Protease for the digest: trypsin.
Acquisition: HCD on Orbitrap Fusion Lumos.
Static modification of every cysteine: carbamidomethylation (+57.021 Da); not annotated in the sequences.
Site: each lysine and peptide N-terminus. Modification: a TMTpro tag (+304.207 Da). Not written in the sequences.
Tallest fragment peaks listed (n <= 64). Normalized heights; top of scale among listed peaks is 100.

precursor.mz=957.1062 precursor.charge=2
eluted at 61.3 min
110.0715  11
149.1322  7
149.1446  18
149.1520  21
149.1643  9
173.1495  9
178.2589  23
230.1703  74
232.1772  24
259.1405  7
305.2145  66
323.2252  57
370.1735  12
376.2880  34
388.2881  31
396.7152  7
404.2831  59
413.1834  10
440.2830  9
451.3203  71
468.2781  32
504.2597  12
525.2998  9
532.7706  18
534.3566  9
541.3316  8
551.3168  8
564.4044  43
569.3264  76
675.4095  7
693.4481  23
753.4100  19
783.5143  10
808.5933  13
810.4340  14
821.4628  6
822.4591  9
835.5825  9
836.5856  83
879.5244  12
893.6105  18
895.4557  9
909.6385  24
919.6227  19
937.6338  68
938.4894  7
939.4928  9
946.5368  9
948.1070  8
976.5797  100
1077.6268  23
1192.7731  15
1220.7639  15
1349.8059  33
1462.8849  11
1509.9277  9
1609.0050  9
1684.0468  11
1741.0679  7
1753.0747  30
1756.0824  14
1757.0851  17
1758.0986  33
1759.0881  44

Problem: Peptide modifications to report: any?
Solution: No, there is none to report.

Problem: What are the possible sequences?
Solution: VKTPWELK
How sure: 99%
Could also be: none found

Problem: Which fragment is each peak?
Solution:
976.5797	y5
836.5856	b2
451.3203	y1
937.6338	b3
305.2145	intact tag
404.2831	b1
564.4044	y2
376.2880	a1
1349.8059	b6
909.6385	a3
693.4481	y3
1077.6268	y6
919.6227	b3-H2O
1192.7731	a5
1220.7639	b5
808.5933	a2
879.5244	y4
1462.8849	b7
413.1834	int PWE
1509.9277	y7
534.3566	int KT
948.1070	prec-H2O++
675.4095	b6++

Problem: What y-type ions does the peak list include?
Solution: y1, y2, y3, y4, y5, y6 and y7.

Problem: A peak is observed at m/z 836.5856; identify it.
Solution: Peak at m/z 836.5856, assigned b2: the first 2 residues (VK), charge 1+.

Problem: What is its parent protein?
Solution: ATP synthase F(0) complex subunit 8 (Mtatp8, P03930), residues 47 to 54 (not unique: other genes encoding it, 1).